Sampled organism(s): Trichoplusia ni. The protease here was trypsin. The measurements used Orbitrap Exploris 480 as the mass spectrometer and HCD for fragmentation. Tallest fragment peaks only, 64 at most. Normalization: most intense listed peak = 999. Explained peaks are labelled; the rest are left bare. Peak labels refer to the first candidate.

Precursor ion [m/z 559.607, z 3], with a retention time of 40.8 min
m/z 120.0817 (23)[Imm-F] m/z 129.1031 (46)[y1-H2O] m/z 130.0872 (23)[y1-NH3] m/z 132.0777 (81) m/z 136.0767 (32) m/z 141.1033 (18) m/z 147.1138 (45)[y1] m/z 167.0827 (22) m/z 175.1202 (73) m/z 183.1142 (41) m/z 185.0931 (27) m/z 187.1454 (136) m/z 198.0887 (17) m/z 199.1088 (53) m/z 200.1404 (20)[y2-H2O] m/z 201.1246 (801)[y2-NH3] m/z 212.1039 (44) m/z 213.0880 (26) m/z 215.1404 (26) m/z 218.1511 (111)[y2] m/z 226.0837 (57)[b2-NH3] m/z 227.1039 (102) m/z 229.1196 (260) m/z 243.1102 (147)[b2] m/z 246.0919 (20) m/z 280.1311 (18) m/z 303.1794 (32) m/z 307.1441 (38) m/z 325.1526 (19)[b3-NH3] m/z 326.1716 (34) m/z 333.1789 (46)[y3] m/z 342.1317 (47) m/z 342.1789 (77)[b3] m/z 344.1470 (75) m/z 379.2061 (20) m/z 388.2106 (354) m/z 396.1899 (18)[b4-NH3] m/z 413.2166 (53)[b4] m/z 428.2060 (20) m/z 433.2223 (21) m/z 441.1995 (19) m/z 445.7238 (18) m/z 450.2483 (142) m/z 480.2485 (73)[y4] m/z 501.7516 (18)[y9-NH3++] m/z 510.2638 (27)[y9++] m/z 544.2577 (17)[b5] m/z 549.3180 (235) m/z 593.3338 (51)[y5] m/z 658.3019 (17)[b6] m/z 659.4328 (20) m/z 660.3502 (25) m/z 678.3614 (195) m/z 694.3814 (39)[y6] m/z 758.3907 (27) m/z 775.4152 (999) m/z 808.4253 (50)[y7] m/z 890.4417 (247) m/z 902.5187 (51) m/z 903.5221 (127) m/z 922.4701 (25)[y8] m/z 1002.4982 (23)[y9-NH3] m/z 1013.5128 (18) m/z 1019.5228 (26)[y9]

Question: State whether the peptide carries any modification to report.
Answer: The answer is no.

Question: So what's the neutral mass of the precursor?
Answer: 1675.799 Da, from (m/z − 1.00728) × 3.

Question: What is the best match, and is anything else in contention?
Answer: NQVAMNPNNTIFDAK - firm

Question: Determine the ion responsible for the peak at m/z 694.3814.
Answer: Peak at m/z 694.3814, assigned y6: the last 6 residues (TIFDAK), charge 1+.